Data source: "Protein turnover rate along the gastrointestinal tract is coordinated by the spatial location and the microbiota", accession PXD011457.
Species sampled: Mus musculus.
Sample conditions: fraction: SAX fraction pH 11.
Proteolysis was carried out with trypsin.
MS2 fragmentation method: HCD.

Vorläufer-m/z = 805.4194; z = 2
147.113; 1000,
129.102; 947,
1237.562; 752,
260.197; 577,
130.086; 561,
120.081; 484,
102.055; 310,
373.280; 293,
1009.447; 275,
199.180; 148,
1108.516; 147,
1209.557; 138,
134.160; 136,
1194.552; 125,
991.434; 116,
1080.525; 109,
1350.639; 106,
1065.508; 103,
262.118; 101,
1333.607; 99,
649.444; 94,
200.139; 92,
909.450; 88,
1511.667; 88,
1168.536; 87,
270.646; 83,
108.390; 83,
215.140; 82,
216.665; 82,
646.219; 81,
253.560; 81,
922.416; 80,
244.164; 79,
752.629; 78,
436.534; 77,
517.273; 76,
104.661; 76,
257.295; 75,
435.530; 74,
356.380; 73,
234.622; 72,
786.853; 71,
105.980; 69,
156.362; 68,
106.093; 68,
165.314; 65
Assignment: [Carbamyl]-AFGERFGGGSVELLK (85%)
Chemical formula: C72H112N20O22; Monoisotopic mass: 1608.8260 Da; Precursor mass error: -1.1 ppm; Intensity explained: 71%; Protein match: Trifunctional enzyme subunit alpha, mitochondrial (Hadha, Q8BMS1); Residues: 606-620; Observed mass: 1608.824 Da; Order taken from the database: A1-F2, G3-G9
Fragment assignments:
y1	147.113
y1-H2O	129.102
b12	1237.562
y2	260.197
y1-NH3	130.086
imm. F	120.081
imm. E	102.055
y3	373.280
b10	1009.447
b11	1108.516
a12	1209.557
b10-H2O	991.434
a11	1080.525
b13	1350.639
b2	262.118
b13-NH3	1333.607
b9	922.416